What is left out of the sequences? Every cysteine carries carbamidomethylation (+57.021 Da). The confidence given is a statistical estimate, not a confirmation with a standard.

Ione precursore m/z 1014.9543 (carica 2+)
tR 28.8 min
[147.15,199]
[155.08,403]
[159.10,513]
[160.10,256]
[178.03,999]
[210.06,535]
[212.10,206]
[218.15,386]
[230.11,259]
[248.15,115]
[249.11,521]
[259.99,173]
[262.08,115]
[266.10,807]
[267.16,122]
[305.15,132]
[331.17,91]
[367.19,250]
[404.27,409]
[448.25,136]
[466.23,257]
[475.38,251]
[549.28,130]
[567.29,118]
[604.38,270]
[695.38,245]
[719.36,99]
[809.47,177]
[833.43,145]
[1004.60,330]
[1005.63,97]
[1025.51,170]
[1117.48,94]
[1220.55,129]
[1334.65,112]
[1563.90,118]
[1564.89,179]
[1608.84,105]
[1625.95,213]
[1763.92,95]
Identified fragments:
  147.15 y1 +K
  218.15 y2 +A
  404.27 y3 +W
  475.38 y4 +A
  604.38 y5 +E
  719.36 y6 +D
  833.43 y7 +N
  1004.60 y9 +GN
  1220.55 y11 +TN(+0.98)
  1334.65 y12 +N
  1563.90 y14 +TQ
  1763.92 y16 +TV
  266.10 b2 +HQ
  367.19 b3 +T
  466.23 b4 +V
  567.29 b5 +T
  695.38 b6 +Q
  809.47 b7 +N
  1025.51 b9 +TN(+0.98)
  248.15 b2-H2O
  249.11 b2-NH3
  448.25 b4-H2O
  549.28 b5-H2O
  159.10 immonium W
  1005.63 y9 M+1
Candidates, best first:
1. HQTVTQNTN(+0.98)GNNDEAWAK (confidence 95%)
Formula: C83H125N27O33
Calculated monoisotopic mass: 2027.8933 Da
Precursor mass error: +0.4 ppm
Backbone bonds with an ion: 14 of 17
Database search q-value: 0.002
Stretches of unproven order: H1-Q2, T8-N9, G10-N11

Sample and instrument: Digestion of the proteins employed trypsin. Fragmentation was carried out by HCD. Fragment tolerance: 0.5 m/z.